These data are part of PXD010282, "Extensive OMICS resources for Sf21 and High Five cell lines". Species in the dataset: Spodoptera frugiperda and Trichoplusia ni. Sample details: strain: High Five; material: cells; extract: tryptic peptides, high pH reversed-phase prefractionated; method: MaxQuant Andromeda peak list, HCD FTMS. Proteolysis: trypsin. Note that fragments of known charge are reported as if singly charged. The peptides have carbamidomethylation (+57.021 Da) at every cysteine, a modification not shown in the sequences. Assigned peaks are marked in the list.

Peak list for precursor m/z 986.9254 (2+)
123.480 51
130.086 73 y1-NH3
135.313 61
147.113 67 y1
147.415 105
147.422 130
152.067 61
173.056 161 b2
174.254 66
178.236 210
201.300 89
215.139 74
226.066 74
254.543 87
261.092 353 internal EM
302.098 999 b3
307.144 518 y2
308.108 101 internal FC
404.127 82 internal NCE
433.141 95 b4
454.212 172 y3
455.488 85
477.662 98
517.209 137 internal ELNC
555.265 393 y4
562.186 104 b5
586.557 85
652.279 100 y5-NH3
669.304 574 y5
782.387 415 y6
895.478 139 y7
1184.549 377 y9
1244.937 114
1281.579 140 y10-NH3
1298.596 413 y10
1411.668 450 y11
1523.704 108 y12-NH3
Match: N(deam)GEMELNCELLNTFCK
Confidence in the match: very high, 98%
PTMs: deamidation on N1 | Mass error: -0.7 ppm | Cleavages seen: 13 of 15 | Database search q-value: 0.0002 | Source protein: E1 ubiquitin-activating enzyme (LOC113501820, A0A7E5WEQ8) | Taxon: Trichoplusia ni | Order not shown by the fragments: N1-G2, C8-E9